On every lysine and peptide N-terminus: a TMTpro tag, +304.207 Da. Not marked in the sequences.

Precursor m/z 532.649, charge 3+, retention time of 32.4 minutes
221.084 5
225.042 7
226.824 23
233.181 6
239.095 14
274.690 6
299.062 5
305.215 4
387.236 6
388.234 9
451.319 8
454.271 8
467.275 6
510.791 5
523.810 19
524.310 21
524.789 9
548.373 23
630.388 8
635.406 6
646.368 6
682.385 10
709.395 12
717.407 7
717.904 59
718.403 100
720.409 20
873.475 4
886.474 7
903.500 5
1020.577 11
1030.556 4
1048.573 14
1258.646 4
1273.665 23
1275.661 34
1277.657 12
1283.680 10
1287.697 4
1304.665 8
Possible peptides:
* SRVENASPK (prob. 90%)
PTMs: only the fixed ones
Theoretical neutral mass: 1594.9288 Da
Explained intensity: 18%
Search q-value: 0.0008
Observed mass: 1594.925 Da
Peak identities: 274.690 [y2 2+] | 305.215 [cleaved tag] | 451.319 [y1] | 524.789 [b7 2+] | 548.373 [y2] | 630.388 [b3-NH3] | 635.406 [y3] | 873.475 [b5-NH3] | 1020.577 [a7] | 1030.556 [b7-H2O] | 1048.573 [b7]

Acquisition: Digested with trypsin. These spectra were measured on Orbitrap Fusion Lumos.